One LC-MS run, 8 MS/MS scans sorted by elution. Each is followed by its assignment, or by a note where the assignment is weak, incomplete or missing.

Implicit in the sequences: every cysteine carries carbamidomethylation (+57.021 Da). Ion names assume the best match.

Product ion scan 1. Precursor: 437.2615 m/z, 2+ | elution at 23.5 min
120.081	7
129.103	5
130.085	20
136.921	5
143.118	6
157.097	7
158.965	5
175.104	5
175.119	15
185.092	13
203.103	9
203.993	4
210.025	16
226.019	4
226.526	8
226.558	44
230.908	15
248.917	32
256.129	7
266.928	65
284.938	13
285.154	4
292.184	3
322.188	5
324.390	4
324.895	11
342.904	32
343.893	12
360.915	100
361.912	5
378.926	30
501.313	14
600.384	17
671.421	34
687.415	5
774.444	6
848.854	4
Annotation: y1 = 175.119 | b5 = 501.313 | y7 = 774.444
Proposed sequence: VTATKPTR
ID confidence: 0.90
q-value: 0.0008

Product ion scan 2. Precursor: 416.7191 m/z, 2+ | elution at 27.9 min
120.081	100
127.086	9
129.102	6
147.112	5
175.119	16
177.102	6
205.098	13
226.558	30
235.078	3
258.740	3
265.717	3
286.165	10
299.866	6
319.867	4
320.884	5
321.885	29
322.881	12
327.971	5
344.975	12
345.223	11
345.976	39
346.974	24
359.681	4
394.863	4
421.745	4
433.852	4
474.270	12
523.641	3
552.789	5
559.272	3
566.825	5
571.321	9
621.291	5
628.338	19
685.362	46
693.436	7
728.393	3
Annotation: imm. F = 120.081 | y1 = 175.119 | a2 = 177.102 | b2 = 205.098 | y5^2 = 286.165 | y3 = 345.223 | y4 = 474.270 | y5 = 571.321 | y6 = 628.338 | y7 = 685.362
Proposed sequence: FGGPEGLR
ID confidence: 0.99
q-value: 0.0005

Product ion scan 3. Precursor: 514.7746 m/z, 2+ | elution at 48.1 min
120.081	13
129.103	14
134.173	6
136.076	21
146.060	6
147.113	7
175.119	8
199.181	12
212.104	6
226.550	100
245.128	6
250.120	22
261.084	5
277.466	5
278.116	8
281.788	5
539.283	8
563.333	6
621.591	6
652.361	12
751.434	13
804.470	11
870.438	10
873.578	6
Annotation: imm. F = 120.081 | y1-H2O = 129.103 | imm. Y = 136.076 | y1 = 147.113 | a2 = 250.120 | b2-NH3 = 261.084 | b2 = 278.116 | y5 = 539.283 | y6 = 652.361 | y7 = 751.434
Proposed sequence: NYVLFSGTK
ID confidence: 0.99
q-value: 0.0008

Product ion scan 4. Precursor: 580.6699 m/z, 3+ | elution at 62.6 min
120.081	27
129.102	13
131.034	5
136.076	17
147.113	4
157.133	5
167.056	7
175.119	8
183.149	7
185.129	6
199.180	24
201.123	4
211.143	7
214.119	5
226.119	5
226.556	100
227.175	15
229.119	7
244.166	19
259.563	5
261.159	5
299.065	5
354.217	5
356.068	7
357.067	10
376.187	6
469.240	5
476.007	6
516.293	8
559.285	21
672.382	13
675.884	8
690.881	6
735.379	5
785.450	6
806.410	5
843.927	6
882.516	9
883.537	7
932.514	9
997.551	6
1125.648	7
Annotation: y1-H2O = 129.102 | imm. Y = 136.076 | y1 = 147.113 | a2 = 199.180 | b2 = 227.175 | y2 = 244.166 | internal-PQKD = 469.240 | y6 = 672.382 | y12^2 = 675.884 | y8 = 882.516 | y9 = 997.551 | y10 = 1125.648
Proposed sequence: IIYPQKDPILSDLPK
ID confidence: 0.99
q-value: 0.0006

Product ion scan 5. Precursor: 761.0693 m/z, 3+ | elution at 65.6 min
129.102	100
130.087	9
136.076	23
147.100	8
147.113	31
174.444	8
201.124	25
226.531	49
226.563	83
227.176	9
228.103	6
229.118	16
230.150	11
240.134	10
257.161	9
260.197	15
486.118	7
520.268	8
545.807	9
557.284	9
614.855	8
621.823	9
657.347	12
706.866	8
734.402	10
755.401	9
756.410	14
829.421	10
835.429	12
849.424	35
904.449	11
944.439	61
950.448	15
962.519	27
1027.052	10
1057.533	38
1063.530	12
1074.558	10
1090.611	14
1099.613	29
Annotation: y1-H2O = 129.102 | y1-NH3 = 130.087 | imm. Y = 136.076 | y1 = 147.113 | a2 = 201.124 | b2 = 229.118 | y2 = 260.197 | y11^2 = 545.807 | y8 = 734.402 | p-NH3^3 = 755.401 | y9 = 849.424 | b8 = 950.448 | y10 = 962.519 | y19^2 = 1027.052 | b9 = 1063.530 | y11 = 1090.611
Proposed sequence: DLTKEEAYIQKLDASTGASLK
ID confidence: 0.90
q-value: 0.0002

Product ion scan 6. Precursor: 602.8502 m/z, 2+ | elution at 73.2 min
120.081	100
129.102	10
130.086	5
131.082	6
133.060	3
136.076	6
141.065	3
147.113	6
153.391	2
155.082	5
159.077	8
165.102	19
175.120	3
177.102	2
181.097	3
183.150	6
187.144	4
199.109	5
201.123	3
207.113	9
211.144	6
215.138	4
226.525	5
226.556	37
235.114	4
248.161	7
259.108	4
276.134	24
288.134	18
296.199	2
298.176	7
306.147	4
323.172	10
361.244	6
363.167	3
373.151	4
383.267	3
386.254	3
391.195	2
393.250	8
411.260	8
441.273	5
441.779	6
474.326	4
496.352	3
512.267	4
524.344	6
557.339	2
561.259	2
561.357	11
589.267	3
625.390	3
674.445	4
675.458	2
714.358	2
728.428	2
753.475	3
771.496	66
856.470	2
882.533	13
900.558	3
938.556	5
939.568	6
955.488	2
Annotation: imm. F = 120.081 | y1-H2O = 129.102 | y1-NH3 = 130.086 | a2 = 131.082 | b2-H2O = 141.065 | y1 = 147.113 | b2 = 159.077 | internal-PI-CO = 183.150 | internal-LT-CO = 187.144 | internal-IS = 201.123 | internal-PI = 211.144 | internal-LT = 215.138 | y2 = 248.161 | internal-FQ = 276.134 | b3-H2O = 288.134 | internal-PIS = 298.176 | b3 = 306.147 | y3 = 361.244 | internal-SFQ = 363.167 | y7^2 = 386.254 | internal-PISL = 411.260 | y8-H2O^2 = 441.273 | y4 = 474.326 | internal-PISLL = 524.344 | y5 = 561.357 | internal-PISLLT = 625.390 | y6 = 674.445 | y7 = 771.496 | y8-NH3 = 882.533
Proposed sequence: ASFQPISLLTK
ID confidence: 0.99
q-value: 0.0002

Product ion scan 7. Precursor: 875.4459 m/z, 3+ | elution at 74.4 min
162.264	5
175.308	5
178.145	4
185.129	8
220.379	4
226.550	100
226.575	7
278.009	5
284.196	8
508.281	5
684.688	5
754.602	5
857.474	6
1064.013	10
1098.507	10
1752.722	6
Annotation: b2 = 185.129 | b3 = 284.196 | y21^2 = 1064.013 | y10 = 1098.507
Proposed sequence: LAVLTPGFSGADIANVCNEGALHAAR
ID confidence: 0.60

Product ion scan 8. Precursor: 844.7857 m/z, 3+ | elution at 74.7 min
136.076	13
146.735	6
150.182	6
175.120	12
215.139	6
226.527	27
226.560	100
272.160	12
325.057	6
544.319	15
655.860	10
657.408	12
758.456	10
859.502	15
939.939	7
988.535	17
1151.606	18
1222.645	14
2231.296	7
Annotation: imm. Y = 136.076 | y1 = 175.120 | internal-TL = 215.139 | b3 = 272.160 | y5 = 544.319 | b14^2 = 655.860 | y6 = 657.408 | y7 = 758.456 | y8 = 859.502 | y9 = 988.535 | y10 = 1151.606 | y11 = 1222.645
Proposed sequence: SAIAVQAGKEAVNAAYETTLAQGLR
ID confidence: 0.90
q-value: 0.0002

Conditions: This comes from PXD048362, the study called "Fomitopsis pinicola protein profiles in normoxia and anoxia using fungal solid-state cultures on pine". Species: Fomitopsis pinicola. The peptides result from digestion with trypsin. The measurements were made on Orbitrap Exploris 480.